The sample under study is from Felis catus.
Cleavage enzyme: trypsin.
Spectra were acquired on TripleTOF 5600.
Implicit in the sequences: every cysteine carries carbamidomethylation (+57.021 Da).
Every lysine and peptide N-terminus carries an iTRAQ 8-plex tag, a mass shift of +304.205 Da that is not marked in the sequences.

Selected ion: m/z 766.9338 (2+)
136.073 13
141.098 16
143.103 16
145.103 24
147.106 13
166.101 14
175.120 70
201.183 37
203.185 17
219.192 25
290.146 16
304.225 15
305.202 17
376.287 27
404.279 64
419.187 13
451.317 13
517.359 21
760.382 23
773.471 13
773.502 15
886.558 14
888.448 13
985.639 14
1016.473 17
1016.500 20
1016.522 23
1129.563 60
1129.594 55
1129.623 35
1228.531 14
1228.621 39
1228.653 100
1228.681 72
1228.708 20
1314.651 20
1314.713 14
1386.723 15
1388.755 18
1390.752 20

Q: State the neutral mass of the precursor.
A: The neutral mass is 1531.853 Da, from (m/z − 1.00728) × 2.

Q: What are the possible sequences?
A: VLQQLVEEDR
Certainty: very high, 99%
Lower-ranked matches: none in contention

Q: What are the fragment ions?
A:
175.120	y1
404.279	b1
1129.594	y9
376.287	a1
760.382	y6
517.359	b2
1016.500	y8
290.146	y2
886.558	b5
985.639	b6
419.187	y3
773.471	b4
888.448	y7

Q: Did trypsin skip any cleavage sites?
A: Count: 0.

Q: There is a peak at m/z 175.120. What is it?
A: The m/z 175.120 peak is y1, meaning the last residue (R), charge 1+.

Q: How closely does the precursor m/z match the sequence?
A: From the calculated m/z, 766.9329, an error of +1.2 ppm follows.